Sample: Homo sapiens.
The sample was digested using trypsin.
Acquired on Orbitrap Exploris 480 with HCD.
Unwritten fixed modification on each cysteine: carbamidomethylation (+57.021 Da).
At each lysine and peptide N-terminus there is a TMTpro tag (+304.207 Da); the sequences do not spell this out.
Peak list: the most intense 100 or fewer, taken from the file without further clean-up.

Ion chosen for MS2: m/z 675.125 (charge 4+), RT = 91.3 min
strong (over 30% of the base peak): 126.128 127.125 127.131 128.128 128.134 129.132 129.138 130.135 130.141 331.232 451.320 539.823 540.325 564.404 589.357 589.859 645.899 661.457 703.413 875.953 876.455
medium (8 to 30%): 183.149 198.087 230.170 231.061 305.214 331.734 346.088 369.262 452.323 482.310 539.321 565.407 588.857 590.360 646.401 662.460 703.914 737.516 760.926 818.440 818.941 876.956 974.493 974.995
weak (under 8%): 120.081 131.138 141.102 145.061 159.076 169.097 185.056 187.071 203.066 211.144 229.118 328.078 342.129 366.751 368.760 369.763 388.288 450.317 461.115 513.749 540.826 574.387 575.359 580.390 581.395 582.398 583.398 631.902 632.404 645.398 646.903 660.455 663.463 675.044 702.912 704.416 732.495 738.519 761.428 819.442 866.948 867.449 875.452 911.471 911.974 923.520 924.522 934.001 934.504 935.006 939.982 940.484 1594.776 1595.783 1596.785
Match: KPEDVLDDDDAGSAPLK (prob. 0.99)
Modified residues: only the fixed ones
Formula: C99[13C]21H196N22[15N]6O40
Intensity explained: 91%
Bond coverage: 15 of 16
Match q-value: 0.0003
Residues the ladder does not order: P2-E3
Peak identities: 661.457 is y3, 539.823 is b4++, 451.320 is y1, 589.357 is b5++, 130.141 is reporter ion, 127.131 is reporter ion, 129.138 is reporter ion, 130.135 is reporter ion, 129.132 is reporter ion, 128.134 is reporter ion, 128.128 is reporter ion, 875.953 is b10++, 126.128 is reporter ion, 645.899 is b6++, 564.404 is y2, 331.232 is y3++, 127.125 is reporter ion, 876.455 is b10++ isotope, 589.859 is b5++ isotope, 540.325 is b4++ isotope, 703.413 is b7++, 369.262 is b1++, 183.149 is internal PL-CO, 662.460 is y3 isotope, 646.401 is b6++ isotope, 703.914 is b7++ isotope, 760.926 is b8++, 231.061 is internal DD, 737.516 is b1, 452.323 is y1 isotope, 876.956 is b10++ 2nd isotope, 818.440 is b9++, 331.734 is y3++ isotope, 565.407 is y2 isotope, 346.088 is internal DDD, 974.995 is b13-H2O++ isotope, 482.310 is b3++, 818.941 is b9++ isotope, 590.360 is b5++ 2nd isotope, 305.214 is intact tag, 974.493 is b13-H2O++, 911.471 is b11++, 211.144 is internal PL, 540.826 is b4++ 2nd isotope, 461.115 is internal DDDD, 761.428 is b8++ isotope, 939.982 is b12++, 646.903 is b6++ 2nd isotope, 369.763 is b1++ isotope, 866.948 is b10-H2O++, 911.974 is b11++ isotope, 704.416 is b7++ 2nd isotope, 732.495 is y4, 940.484 is b12++ isotope, 342.129 is internal PED, 187.071 is internal DA, 867.449 is b10-H2O++ isotope, 203.066 is internal DD-CO, 663.463 is y3 2nd isotope, 229.118 is internal LD, 159.076 is internal SA, 145.061 is internal GS, 819.442 is b9++ 2nd isotope, 131.138 is reporter ion, 169.097 is internal AP, 141.102 is internal AP-CO, 738.519 is b1 isotope, 366.751 is y4++